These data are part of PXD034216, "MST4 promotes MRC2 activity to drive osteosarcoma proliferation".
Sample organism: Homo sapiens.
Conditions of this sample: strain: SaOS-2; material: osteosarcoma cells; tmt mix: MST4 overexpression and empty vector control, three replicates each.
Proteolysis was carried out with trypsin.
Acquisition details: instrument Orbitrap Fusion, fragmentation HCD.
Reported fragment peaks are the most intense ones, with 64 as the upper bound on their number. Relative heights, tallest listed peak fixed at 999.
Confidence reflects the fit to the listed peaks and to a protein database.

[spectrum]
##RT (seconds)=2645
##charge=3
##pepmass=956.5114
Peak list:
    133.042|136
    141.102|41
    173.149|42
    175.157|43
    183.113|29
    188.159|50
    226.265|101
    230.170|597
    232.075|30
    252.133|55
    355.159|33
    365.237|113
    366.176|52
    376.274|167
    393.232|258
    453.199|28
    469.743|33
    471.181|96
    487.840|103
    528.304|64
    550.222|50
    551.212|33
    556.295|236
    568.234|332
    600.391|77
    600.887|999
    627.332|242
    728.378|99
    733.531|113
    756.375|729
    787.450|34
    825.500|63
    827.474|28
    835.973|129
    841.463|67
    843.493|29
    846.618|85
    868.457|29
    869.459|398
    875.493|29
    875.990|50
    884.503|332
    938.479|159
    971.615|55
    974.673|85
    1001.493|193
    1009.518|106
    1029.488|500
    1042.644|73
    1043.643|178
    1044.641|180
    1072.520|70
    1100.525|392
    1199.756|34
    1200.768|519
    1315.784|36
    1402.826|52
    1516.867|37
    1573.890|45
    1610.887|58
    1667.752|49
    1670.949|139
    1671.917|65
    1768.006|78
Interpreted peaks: 376.274 [y1 +K(tmt)] | 733.531 [y2 +K(tmt)] | 846.618 [y3 +L] | 974.673 [y4 +Q] | 487.840 [y4^2+] | 1200.768 [y6 +PE] | 600.887 [y6^2+] | 1315.784 [y7 +D] | 1402.826 [y8 +S] | 1516.867 [y9 +N] | 1573.890 [y10 +G] | 787.450 [y10^2+] | 1670.949 [y11 +P] | 835.973 [y11^2+] | 1768.006 [y12 +P] | 884.503 [y12^2+] | 393.232 [b1 +(tmt)-Y] | 556.295 [b2 +Y] | 627.332 [b3 +A] | 756.375 [b4 +E] | 869.459 [b5 +L] | 1029.488 [b6 +C(cam)] | 1100.525 [b7 +A] | 1667.752 [b13] | 875.493 [y12-H2O^2+] | 875.990 [y12-NH3^2+] | 365.237 [a1] | 528.304 [a2] | 728.378 [a4] | 841.463 [a5] | 1001.493 [a6] | 232.075 [internal-C(cam)A] | 252.133 [internal-PPG] | 355.159 [internal-PEQ] | 366.176 [internal-PPGN] | 471.181 [internal-PGNSD] | 568.234 [internal-PPGNSD] | 825.500 [internal-PEQLK(tmt)] | 133.042 [imm. C(cam)] | 230.170 [intact tag]
Sequence: (tmt)-YYAELC(cam)APPGNSDPEQLK(tmt)K(tmt)
Posterior probability: 0.99
Also possible: none
Modified residues: a TMT 6/10/11-plex tag on the N-terminus, carbamidomethylation on C6, a TMT 6/10/11-plex tag on K18 and a TMT 6/10/11-plex tag on K19; Elemental formula: C120[13C]12H206N27[15N]3O38S; Intensity explained: 83%; From protein: Phosphopentomutase (PGM2, Q96G03); Protein positions: 568-586; Residues the ladder does not order: P14-E15